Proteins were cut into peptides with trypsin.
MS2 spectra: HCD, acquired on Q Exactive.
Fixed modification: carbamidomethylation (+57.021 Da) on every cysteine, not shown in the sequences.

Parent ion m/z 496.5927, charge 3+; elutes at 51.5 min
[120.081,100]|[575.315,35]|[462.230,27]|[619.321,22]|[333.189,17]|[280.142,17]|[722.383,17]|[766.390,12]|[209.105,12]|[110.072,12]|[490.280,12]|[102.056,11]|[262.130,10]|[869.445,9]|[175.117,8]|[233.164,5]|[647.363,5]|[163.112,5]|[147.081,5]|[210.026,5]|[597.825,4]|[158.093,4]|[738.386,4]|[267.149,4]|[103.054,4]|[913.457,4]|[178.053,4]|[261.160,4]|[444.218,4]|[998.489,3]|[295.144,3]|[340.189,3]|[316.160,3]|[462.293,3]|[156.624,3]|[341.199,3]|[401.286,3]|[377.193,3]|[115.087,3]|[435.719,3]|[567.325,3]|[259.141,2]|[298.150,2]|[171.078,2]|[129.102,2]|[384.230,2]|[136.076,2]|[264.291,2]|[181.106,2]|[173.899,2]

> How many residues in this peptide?
Residues: 13.

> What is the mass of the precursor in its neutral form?
With 1.00728 as the proton mass, (m/z − 1.00728) × 3 = 1486.756 Da.

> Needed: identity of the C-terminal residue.
Arginine [R].

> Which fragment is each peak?
120.081 imm(F), 575.315 y5, 462.230 y4, 619.321 b6, 333.189 y3, 280.142 b3, 722.383 y6, 766.390 b7, 209.105 b2, 110.072 imm(H), 490.280 b5, 102.056 imm(E), 262.130 b3-H2O, 869.445 y7, 175.117 y1, 233.164 int. FL-CO, 158.093 y1-NH3, 267.149 int. FF-CO, 913.457 b8, 261.160 int. FL, 444.218 y4-H2O, 998.489 y8, 295.144 int. FF, 340.189 int. PIE, 316.160 y3-NH3, 377.193 b4, 259.141 y2-NH3, 181.106 a2

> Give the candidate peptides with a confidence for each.
HAAPIEFFLEGTR
Confidence: 99%

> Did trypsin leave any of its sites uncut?
Count: 0.

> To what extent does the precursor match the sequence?
That is an error of -0.4 ppm, since the calculated m/z is 496.5929.

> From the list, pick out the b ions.
b2, b3, b4, b5, b6, b7 and b8.

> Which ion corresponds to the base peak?
m/z: 120.081 | Ion: imm(F) | Description: the immonium ion of phenylalanine